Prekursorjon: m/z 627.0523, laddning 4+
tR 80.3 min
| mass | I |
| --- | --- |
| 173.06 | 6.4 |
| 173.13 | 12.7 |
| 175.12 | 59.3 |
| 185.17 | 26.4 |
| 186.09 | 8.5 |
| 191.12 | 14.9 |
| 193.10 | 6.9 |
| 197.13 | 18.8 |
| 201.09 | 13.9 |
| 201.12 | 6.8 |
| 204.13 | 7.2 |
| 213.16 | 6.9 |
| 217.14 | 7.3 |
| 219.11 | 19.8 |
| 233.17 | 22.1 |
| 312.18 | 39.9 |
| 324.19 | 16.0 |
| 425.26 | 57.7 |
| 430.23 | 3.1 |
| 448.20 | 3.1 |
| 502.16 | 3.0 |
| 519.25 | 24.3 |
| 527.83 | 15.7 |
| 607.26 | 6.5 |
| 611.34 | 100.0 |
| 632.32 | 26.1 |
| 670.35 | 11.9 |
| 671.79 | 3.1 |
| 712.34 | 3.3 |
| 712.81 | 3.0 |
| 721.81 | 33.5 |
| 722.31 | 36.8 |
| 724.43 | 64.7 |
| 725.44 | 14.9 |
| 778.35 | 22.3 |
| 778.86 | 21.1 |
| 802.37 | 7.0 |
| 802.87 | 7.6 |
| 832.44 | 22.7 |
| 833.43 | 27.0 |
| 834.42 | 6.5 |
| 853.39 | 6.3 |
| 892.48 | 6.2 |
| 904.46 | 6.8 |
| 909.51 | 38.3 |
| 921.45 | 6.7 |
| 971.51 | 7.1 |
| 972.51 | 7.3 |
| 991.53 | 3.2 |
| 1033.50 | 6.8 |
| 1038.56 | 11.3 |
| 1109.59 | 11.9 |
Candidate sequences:
1. GDNNYGDDRLLYAEGQLWLHR [99%]
Theoretical neutral mass: 2504.1833 Da
Precursor mass error: -1.3 ppm
Intensity explained: 46%
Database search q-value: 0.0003
Protein: Signal peptidase complex catalytic subunit SEC11 (At1g52600, Q570X6)
Species: Arabidopsis thaliana
Measured neutral mass: 2504.180 Da
Annotation: y1 at 175.12 | y2 at 312.18 | y3 at 425.26 | y4 at 611.34 | y5 at 724.43 | y7 at 909.51 | y8 at 1038.56 | y9 at 1109.59 | y16^2 at 971.51 | b2 at 173.06 | y7-NH3 at 892.48 | internal GQ at 186.09 | internal AE at 201.09

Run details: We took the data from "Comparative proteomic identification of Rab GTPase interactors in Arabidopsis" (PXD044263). Sampled organism(s): Arabidopsis thaliana. Conditions of this sample: strain: Col-0; material: roots; treatment: naphthyl acetic acid; dose: 5 µM; time: 3 days after treatment (17 days growth); medium: 0.3x Murashige and Skoog, 1% sucrose, liquid; extract: anti-GFP co-immunoprecipitation of crosslinked microsomes. Proteolysis was carried out with trypsin. Analysis was carried out on Q Exactive.